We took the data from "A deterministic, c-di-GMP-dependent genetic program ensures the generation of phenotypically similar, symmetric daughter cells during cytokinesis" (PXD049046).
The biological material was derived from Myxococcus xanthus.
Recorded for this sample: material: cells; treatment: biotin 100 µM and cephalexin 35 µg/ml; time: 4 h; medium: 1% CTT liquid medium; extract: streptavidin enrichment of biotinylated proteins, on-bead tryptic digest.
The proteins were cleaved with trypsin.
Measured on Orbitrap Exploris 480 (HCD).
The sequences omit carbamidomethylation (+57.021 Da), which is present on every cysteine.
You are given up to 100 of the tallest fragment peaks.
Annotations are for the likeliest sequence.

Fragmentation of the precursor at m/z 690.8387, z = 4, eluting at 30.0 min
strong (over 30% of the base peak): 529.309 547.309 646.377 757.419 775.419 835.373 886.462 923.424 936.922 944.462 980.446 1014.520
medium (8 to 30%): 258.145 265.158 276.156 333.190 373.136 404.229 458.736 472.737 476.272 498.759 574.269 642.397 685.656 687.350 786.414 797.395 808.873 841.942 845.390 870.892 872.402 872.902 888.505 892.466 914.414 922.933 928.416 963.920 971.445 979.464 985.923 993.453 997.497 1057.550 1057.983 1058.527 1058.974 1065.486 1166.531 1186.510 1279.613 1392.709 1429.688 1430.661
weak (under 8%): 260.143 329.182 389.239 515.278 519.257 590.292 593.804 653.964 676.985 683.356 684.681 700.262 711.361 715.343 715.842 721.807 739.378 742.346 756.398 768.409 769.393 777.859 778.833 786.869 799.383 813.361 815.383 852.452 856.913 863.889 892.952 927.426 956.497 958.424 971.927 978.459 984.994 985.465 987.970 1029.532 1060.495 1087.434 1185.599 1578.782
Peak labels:
- y2 +EK, 276.156
- y3 +L, 389.239
- y4 +S, 476.272
- y5 +A, 547.309
- y6 +V, 646.377
- y7 +E, 775.419
- y8 +I, 888.505
- y17(2+), 987.970
- b2 +MK, 260.143
- b5 +DQA, 574.269
- b6 +I, 687.350
- b7 +V, 786.414
- b9 +CN, 1060.495
- b14(2+), 815.383
- b15(2+) +N, 872.402
- b16(2+) +E, 936.922
- b18(2+) +IE, 1057.983
- y2-18, 258.145
- b7-18, 768.409
- b7-17, 769.393
- b15-17(2+), 863.889
- b16-17(2+), 928.416
- b15(2+) 13C, 872.902
Shortlist: {"MKDQAIVCNIGHFDNEIEVASLEK": "99%"}
PTMs: only the fixed ones | Formula: C118H190N32O40S2 | Calculated monoisotopic mass: 2759.3259 Da | Precursor error: -0.1 ppm | Share of listed intensity explained: 32% | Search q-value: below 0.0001 | Source protein: Adenosylhomocysteinase (ahcY, Q1CY84) | Protein positions: 335-358 | Order not fixed by the main ion series: M1-K2, D3-A5, C8-N9, I10-D14, E23-K24
Looks chimeric with: VLFHGENFLQEDLPVGTR, 3+, precursor 691.03. Ions: y3 333.190, y5 529.309, y6 642.397, b6 683.356, y7 757.419, b7 797.395, y8 886.462, b8 944.462, y9 1014.520, b9 1057.550, b10 1185.599